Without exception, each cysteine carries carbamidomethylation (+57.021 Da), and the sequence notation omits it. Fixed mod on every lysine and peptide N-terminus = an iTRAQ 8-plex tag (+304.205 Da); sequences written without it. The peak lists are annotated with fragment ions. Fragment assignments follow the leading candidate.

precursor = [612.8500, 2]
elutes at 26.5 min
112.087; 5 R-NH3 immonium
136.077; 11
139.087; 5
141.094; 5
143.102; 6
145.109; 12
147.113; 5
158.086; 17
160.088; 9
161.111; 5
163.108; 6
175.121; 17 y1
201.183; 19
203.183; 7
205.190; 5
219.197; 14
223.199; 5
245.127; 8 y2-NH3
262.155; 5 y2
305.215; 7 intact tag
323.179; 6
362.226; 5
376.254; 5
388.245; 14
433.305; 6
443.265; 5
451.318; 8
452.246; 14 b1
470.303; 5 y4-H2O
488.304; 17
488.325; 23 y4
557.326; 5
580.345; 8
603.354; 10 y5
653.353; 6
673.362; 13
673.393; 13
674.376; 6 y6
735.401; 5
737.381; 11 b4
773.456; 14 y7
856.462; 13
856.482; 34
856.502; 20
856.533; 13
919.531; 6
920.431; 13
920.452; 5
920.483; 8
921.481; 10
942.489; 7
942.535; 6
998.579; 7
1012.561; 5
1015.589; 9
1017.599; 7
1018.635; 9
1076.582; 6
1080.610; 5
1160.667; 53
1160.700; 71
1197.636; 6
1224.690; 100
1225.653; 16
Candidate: M(ox)VADIISR
Probability: 0.90
Modifications: oxidation on M1
Matched intensity: 16%
Backbone bonds with an ion: 6 of 7
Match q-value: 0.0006
Protein match: Villin-1 (VIL1, A0ABI7YPH3)
Residues: 572-579
Protein's organism: Felis catus
Observed mass: 1223.685 Da
Residues whose order the peaks leave open: none

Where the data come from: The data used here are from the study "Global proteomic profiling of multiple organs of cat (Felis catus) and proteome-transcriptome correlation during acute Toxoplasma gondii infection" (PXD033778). The specimen is from Felis catus. Sample conditions: time: 7 days post-infection. The sample was digested using trypsin. Spectra from TripleTOF 5600.